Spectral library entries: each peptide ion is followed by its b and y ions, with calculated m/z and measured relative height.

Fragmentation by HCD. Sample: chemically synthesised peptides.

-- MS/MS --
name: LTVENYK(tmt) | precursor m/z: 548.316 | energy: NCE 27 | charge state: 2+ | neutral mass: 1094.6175
mass/charge	RelativeIntensity	Ion
982.541	20	y_6
881.493	270	y_5
782.425	829	y_4
720.356	30	b_6
653.382	919	y_3
557.293	60	b_5
539.339	599	y_2
491.774	100	y_6 2+
443.250	160	b_4
441.250	250	y_5 2+
391.716	70	y_4 2+
376.276	999	y_1
314.207	30	b_3
215.139	380	b_2

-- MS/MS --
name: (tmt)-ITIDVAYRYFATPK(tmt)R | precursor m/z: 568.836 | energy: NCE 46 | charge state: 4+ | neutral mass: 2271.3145
mass/charge	RelativeIntensity	Ion
1111.646	30	y_7
965.541	50	y_14 2+
948.583	50	y_6
915.017	20	y_13 2+
858.475	30	y_12 2+
842.518	90	b_6
822.453	20	b_12 2+
800.962	80	y_11 2+
771.930	40	b_11 2+
771.481	150	b_5
751.427	20	y_10 2+
736.411	70	b_10 2+
672.413	999	b_4
662.877	50	b_9 2+
644.030	40	y_14 3+
581.345	120	b_8 2+
572.653	10	y_12 3+
557.386	130	b_3
556.327	160	y_7 2+
534.310	310	y_11 3+
501.287	20	y_10 3+
477.608	10	y_9 3+
474.795	80	y_6 2+
444.302	509	b_2
401.261	20	y_5 2+
365.742	20	y_4 2+
343.254	380	b_1
315.218	90	y_3 2+
175.119	529	y_1

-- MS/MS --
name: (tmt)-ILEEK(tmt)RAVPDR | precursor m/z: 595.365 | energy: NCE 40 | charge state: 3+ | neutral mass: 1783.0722
mass/charge	RelativeIntensity	Ion
805.488	569	b_10 2+
721.420	30	y_10 2+
714.424	80	b_4
713.405	40	y_6
699.448	30	b_8 2+
649.913	30	b_7 2+
614.395	40	b_6 2+
600.357	20	y_8 2+
585.381	110	b_3
557.304	60	y_5
536.344	70	b_5 2+
535.835	100	y_7 2+
486.267	20	y_4
456.338	60	b_2
387.199	80	y_3
357.206	20	y_6 2+
343.254	120	b_1
290.146	20	y_2
175.119	999	y_1